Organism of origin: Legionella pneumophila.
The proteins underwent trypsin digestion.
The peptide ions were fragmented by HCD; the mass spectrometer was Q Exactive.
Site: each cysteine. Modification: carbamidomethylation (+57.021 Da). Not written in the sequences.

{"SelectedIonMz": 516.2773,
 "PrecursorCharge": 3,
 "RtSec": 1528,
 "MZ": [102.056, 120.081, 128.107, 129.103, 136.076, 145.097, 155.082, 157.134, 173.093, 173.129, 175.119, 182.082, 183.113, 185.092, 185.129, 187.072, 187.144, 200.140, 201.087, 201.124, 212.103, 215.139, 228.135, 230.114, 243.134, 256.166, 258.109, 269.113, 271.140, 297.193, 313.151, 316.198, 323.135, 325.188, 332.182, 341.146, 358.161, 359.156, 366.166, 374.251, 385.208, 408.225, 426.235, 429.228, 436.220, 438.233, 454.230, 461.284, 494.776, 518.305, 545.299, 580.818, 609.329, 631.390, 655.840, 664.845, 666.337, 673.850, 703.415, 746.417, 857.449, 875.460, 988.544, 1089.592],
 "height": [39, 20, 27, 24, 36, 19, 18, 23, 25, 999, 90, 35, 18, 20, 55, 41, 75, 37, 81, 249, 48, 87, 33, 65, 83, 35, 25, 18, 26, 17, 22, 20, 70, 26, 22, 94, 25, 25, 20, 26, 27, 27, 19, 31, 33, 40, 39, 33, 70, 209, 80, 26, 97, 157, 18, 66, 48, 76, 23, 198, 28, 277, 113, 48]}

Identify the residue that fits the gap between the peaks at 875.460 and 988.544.
The spacing of 113.084 matches leucine or isoleucine (L/I), whose residue mass is 113.084.

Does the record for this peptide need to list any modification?
Modifications to report: none.

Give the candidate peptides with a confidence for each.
{"SLEGATLEDLGSAKR": "confident, 99%"}

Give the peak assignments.
immonium E 102.056
int(AT-CO) 145.097
int(AT-H2O) 155.082
int(AT) 173.093
a_2 173.129
y_1 175.119
b_2-H2O 183.113
int(EG) 187.072
int(TL-CO) 187.144
int(AK) 200.140
b_2 201.124
int(GAT-H2O) 212.103
int(TL) 215.139
int(GAT) 230.114
int(LE) 243.134
int(EGA) 258.109
y_6(2+) 316.198
int(LED) 358.161
int(EGAT) 359.156
y_3 374.251
y_8-H2O(2+) 429.228
y_8(2+) 438.233
y_4 461.284
y_9(2+) 494.776
y_5 518.305
y_10(2+) 545.299
y_11(2+) 580.818
y_12(2+) 609.329
y_6 631.390
y_13-H2O(2+) 664.845
y_13(2+) 673.850
y_7 746.417
y_8-H2O 857.449
y_8 875.460
y_9 988.544
y_10 1089.592